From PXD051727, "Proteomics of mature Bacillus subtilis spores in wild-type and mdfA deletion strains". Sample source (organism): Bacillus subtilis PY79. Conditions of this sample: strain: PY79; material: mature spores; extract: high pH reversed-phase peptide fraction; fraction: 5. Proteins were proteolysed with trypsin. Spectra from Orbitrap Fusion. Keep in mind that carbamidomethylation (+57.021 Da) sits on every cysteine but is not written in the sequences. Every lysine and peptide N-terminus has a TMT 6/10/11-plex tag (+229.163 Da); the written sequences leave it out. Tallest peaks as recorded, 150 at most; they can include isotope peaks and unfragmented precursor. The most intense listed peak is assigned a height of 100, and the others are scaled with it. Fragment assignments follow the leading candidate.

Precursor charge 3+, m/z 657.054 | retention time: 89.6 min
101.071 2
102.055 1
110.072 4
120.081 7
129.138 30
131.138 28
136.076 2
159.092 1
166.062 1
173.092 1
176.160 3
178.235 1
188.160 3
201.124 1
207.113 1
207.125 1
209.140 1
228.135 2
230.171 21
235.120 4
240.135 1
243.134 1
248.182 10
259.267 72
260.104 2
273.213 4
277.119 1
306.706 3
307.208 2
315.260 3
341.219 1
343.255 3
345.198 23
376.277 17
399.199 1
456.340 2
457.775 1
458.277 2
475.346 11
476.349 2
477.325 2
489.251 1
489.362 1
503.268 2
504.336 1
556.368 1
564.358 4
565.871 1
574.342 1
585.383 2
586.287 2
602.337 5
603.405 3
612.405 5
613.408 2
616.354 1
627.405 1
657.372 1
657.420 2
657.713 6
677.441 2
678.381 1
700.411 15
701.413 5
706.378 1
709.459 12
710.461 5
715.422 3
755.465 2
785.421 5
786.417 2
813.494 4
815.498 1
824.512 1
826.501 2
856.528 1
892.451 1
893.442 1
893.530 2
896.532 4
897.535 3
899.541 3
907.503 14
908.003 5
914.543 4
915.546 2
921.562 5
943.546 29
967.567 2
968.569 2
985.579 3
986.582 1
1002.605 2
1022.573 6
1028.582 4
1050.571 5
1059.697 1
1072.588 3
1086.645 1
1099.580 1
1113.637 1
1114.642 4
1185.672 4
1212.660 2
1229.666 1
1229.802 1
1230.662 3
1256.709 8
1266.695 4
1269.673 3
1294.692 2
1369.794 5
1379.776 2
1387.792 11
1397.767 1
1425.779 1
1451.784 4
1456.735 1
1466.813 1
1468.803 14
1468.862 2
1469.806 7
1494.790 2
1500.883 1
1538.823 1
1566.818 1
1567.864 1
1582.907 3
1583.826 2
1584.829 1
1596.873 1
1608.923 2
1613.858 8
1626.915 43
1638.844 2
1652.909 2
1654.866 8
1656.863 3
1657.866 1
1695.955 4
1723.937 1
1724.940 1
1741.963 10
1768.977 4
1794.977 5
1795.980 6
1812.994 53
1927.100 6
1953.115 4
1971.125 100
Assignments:
m/z 101.071: Q immonium
m/z 102.055: E immonium
m/z 110.072: H immonium
m/z 120.081: F immonium
m/z 129.138: tag reporter
m/z 131.138: tag reporter
m/z 230.171: whole tag
m/z 306.706: y3^2+
m/z 307.208: y3^2+ isotope
m/z 315.260: a1
m/z 343.255: b1
m/z 376.277: y1
m/z 456.340: b2
m/z 475.346: y2
m/z 476.349: y2 isotope
m/z 585.383: b3
m/z 612.405: y3
m/z 613.408: y3 isotope
m/z 700.411: b4
m/z 701.413: b4 isotope
m/z 709.459: y4
m/z 710.461: y4 isotope
m/z 813.494: b5
m/z 856.528: y5
m/z 896.532: b6-H2O
m/z 897.535: b6-H2O isotope
m/z 914.543: b6
m/z 915.546: b6 isotope
m/z 967.567: b7-H2O
m/z 968.569: b7-H2O isotope
m/z 985.579: b7
m/z 986.582: b7 isotope
m/z 1113.637: b8
m/z 1626.915: y12
Best match: IIEDITAQFPHVK (prob. 99%)
Modifications: only the fixed ones; Chemical formula: C86[13C]8H151N19[15N]2O24; Explained intensity: 30%; Bond coverage: 12 of 12; Order not fixed by the main ion series: none